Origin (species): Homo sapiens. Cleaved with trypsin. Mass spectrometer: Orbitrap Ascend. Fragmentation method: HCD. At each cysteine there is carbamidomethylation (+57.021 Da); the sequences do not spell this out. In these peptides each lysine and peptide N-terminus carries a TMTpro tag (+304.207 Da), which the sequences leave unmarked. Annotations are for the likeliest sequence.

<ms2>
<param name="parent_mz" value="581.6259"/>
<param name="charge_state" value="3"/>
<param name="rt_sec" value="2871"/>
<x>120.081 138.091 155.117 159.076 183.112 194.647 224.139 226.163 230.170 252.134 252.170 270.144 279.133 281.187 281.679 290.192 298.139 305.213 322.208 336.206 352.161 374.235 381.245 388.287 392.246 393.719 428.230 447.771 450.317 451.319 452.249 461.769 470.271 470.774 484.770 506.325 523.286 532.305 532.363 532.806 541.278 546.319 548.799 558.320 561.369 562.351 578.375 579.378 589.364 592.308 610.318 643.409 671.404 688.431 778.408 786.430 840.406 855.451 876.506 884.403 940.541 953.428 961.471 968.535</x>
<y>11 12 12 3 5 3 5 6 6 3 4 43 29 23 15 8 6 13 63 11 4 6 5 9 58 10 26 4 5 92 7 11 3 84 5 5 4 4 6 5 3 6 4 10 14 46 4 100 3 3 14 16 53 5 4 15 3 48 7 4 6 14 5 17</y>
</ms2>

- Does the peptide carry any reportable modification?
  Yes: phosphorylation on S3 and phosphorylation on S6.

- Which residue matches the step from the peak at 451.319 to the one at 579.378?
  The gap is 128.059, which matches glutamine (Q), residue mass 128.059.

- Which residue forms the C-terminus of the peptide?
  Lysine, symbol K.

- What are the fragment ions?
  451.32 y1 +K
226.16 y1^2
579.38 y2 +Q
290.19 y2^2
392.25 b1 +S
884.40 b5
561.37 y2-H2O
562.35 y2-NH3
281.68 y2-NH3^2
381.25 y4-H3PO4^2
876.51 y5-H3PO4
558.32 b3-H3PO4
671.40 b4-H3PO4
786.43 b5-H3PO4
953.43 b6-H3PO4
305.21 whole tag

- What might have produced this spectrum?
  SPS[+79.9663]IDS[+79.9663]IQK
Probability: 98%

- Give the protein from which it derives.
  Catenin delta-2 (CTNND2, Q9UQB3), residues 532 to 540 (other genes whose proteins hold it: 1).

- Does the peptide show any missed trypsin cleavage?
  None present.